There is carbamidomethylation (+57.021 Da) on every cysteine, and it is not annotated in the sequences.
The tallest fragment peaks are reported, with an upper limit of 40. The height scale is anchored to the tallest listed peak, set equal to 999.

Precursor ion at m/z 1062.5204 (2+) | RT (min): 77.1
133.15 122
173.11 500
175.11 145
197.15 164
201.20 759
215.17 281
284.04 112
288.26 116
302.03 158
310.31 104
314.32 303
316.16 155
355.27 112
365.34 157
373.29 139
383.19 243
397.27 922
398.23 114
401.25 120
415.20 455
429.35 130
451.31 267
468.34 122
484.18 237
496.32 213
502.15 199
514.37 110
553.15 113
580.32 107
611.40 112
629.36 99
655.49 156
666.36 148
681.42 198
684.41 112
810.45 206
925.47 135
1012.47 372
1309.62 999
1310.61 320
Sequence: SLITVDGEPSLSDETEYIR
Estimated probability: 99%
Calculated mass: 2123.0270 Da | Taxon: Salmonella phage | Residues the ladder does not order: S1-L2, G7-E8, P9-L11
Peaks accounted for:
* 173.11 = a2
* 175.11 = y1
* 201.20 = b2
* 288.26 = y2
* 314.32 = b3
* 397.27 = b4-H2O
* 398.23 = b4-H2O+i
* 415.20 = b4
* 451.31 = y3
* 496.32 = b5-H2O
* 514.37 = b5
* 580.32 = y4
* 611.40 = b6-H2O
* 629.36 = b6
* 655.49 = y11(2+)
* 681.42 = y5
* 810.45 = y6
* 925.47 = y7
* 1012.47 = y8
* 1309.62 = y11
* 1310.61 = y11+i

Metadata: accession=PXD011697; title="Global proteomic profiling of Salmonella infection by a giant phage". The sample material stems from Salmonella phage SPN3US. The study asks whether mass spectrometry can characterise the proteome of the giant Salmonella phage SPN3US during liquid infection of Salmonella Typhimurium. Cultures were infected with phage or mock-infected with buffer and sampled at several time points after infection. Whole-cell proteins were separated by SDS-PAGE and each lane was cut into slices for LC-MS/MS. The sample: material: cells; medium: M9CA medium with glucose. The digest was prepared with trypsin. Instrument = Orbitrap Fusion Lumos. The fragment scans are low resolution (about ±0.5 m/z).